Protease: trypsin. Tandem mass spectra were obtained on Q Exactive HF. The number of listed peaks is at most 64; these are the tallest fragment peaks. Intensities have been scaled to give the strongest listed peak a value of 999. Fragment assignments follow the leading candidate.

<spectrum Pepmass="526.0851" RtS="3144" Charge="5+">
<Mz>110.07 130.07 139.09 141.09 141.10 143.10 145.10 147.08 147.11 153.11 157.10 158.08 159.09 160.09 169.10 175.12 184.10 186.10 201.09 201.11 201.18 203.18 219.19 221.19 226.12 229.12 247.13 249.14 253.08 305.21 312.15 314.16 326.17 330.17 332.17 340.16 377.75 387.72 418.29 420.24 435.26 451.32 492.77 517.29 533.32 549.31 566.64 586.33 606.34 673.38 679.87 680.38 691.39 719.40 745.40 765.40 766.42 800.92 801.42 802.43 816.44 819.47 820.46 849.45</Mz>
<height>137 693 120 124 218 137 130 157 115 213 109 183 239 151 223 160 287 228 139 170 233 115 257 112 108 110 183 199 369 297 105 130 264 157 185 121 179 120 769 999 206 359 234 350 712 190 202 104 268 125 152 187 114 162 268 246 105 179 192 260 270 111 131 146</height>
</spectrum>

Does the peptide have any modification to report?
Yes: an iTRAQ 8-plex tag on the N-terminus and an iTRAQ 8-plex tag on K17.

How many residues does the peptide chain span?
It contains 18 residues.

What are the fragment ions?
175.12 = y1; 377.75 = y3(2+); 435.26 = y4(2+); 492.77 = y5(2+); 549.31 = y6(2+); 606.34 = y7(2+); 679.87 = y8(2+); 765.40 = y10(2+); 800.92 = y11(2+); 849.45 = y12(2+); 566.64 = y12(3+); 420.24 = b1; 517.29 = b2; 745.40 = b4; 816.44 = b5; 226.12 = PAG internal; 326.17 = PLD internal; 340.16 = PAGN internal; 801.42 = y11(2+) iso1

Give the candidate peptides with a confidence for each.
(+304.21)-DPLDALPAGNFNLDDFK(+304.21)R, very high, 99%